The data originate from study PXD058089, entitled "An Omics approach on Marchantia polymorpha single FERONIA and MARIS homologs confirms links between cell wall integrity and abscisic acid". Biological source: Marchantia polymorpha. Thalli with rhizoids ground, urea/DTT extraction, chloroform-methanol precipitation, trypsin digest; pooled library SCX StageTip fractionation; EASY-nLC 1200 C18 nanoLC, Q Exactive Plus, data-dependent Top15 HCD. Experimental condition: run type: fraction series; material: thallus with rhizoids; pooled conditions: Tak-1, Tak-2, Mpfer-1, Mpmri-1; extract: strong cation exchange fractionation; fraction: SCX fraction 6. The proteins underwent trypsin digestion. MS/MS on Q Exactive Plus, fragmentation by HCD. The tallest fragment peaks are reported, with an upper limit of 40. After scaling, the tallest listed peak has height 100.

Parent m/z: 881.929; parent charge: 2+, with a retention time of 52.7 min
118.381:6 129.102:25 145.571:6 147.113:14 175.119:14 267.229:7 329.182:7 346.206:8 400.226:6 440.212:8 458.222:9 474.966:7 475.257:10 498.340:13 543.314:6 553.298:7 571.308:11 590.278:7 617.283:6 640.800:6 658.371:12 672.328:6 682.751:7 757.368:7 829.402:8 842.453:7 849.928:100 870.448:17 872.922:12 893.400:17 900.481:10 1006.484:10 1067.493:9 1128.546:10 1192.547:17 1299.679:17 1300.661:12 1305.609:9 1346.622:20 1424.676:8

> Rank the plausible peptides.
KAEELGELGM[+15.9949]VDEAQK (very strong)

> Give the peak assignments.
849.928 = p-64(2+) | 129.102 = y1-18 | 870.448 = b8 | 1192.547 = y11 | 893.400 = y8 | 147.113 = y1 | 872.922 = p-18(2+) | 571.308 = b5 | 1128.546 = y11-64 | 1006.484 = y9 | 475.257 = y4 | 458.222 = b4 | 346.206 = y3 | 1424.676 = b14-64 | 829.402 = y8-64 | 440.212 = b4-18 | 757.368 = b7 | 329.182 = b3 | 553.298 = b5-18 | 590.278 = y5 | 543.314 = a5 | 672.328 = y6-17

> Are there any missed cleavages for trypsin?
Missed cleavage count: 1; located after K1.

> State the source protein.
LUC7 related protein (AXG93_1593s1140, A0A176WNV6), residues 387 to 402 (shared; other genes: 1).